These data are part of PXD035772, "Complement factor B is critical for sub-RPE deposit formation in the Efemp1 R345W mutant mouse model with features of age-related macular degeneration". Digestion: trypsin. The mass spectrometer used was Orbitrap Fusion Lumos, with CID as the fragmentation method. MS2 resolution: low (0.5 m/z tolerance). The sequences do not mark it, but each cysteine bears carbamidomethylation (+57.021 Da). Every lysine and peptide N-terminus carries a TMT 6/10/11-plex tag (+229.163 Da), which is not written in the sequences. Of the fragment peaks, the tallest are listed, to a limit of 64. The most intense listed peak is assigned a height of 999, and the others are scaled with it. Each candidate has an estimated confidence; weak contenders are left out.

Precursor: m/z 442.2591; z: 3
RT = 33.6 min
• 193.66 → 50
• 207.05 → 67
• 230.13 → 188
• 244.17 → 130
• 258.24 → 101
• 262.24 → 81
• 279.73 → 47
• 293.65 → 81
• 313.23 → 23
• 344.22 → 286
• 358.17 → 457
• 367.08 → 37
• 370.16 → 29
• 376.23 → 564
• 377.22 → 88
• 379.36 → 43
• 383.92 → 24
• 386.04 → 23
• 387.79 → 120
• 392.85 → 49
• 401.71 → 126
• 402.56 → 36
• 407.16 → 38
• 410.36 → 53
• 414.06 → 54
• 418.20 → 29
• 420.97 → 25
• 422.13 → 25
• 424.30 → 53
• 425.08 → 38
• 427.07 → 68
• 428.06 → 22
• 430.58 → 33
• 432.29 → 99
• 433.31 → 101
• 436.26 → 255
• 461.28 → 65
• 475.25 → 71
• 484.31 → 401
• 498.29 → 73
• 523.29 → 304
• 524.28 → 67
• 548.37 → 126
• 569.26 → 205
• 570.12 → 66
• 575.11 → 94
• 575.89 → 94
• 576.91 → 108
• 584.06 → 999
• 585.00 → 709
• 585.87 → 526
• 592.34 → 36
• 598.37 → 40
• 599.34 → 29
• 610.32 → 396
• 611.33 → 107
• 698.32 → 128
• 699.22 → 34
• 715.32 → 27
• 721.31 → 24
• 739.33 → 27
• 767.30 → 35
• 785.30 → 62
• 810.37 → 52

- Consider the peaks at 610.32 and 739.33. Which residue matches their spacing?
  Gap 129.01: glutamate (E), residue mass 129.04.

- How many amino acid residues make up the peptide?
  The peptide is 7 residues long.

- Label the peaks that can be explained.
  * 376.23 = y1+
* 610.32 = y3+
* 523.29 = y2+
* 436.26 = p-H2O+++
* 569.26 = b3-NH3+
* 401.71 = b5++
* 611.33 = y3+ isotope
* 258.24 = b2++
* 377.22 = y1+ isotope
* 262.24 = y2++
* 293.65 = b3++
* 498.29 = b2-NH3+
* 475.25 = b6++
* 524.28 = y2+ isotope
* 570.12 = b3-NH3+ isotope
* 810.37 = y5+
* 592.34 = y3-H2O+
* 370.16 = y4++
* 739.33 = y4+
* 715.32 = b4+

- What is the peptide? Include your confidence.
  1) REAESFK, probability 0.99

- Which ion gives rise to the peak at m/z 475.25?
  What appears at m/z 475.25 is b6++, namely the first 6 residues (REAESF), charge 2+.

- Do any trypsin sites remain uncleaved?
  1 missed, following R1.